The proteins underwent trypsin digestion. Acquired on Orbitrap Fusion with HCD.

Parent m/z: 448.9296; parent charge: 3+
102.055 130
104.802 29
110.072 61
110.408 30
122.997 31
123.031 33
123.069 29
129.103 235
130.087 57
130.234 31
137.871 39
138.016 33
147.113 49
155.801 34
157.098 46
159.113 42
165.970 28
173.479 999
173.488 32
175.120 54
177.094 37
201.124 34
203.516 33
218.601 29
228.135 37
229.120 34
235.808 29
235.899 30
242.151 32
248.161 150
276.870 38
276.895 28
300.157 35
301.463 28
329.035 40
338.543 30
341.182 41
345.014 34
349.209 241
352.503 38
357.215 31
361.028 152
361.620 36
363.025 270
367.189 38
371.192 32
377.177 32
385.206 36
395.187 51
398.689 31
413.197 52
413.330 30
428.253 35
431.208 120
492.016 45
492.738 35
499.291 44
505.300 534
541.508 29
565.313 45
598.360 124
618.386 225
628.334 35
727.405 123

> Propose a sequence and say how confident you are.
VKDLAAELGVTTK 0.99

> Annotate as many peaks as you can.
imm. E	102.055
y1-H2O	129.103
y1-NH3	130.087
y1	147.113
y2	248.161
int(DLA)	300.157
y3	349.209
int(KDL)	357.215
int(DLAA)	371.192
int(KDLA)	428.253
y5	505.300
b6	598.360
y6	618.386
b7	727.405